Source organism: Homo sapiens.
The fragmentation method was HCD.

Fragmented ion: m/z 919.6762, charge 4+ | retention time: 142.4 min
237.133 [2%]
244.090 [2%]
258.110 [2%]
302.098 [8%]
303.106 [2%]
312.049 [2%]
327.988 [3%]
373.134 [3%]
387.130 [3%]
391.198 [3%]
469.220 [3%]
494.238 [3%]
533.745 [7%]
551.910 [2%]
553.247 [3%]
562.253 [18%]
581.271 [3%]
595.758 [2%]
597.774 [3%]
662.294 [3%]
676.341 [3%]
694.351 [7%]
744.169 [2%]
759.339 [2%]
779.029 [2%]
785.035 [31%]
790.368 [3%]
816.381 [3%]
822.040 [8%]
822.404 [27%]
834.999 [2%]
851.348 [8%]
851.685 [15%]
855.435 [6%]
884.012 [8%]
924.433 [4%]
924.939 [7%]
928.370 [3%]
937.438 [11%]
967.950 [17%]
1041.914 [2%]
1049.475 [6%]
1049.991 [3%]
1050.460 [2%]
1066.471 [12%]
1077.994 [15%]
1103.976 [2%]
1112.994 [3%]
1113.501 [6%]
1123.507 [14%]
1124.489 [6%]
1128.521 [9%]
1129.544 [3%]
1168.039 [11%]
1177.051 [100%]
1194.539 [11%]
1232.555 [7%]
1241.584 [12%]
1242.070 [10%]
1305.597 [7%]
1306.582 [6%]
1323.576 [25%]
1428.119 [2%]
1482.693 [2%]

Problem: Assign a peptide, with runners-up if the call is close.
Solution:
- HVQESLQDEGAEPTGYSAELSSEGIRDDRNEEK: very high, 99%

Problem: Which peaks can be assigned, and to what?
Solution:
- b2, 237.133
- int(QD), 244.090
- int(QE), 258.110
- int(DEG), 302.098
- int(QDE), 373.134
- b8++, 469.220
- b4, 494.238
- b9++, 533.745
- b10-H2O++, 553.247
- b10++, 562.253
- b5, 581.271
- b11++, 597.774
- b12++, 662.294
- b6-H2O, 676.341
- b6, 694.351
- y13-NH3++, 759.339
- y21+++, 785.035
- y6, 790.368
- b7, 822.404
- y16++, 924.433
- y16++ M+1, 924.939
- b8, 937.438
- y17++, 967.950
- y18++, 1049.475
- b9, 1066.471
- y19++, 1077.994
- b10, 1123.507
- y20++, 1128.521
- y21-H2O++, 1168.039
- y21++, 1177.051
- b11, 1194.539
- y22-H2O++, 1232.555
- y22++, 1241.584
- y24++, 1305.597
- b12, 1323.576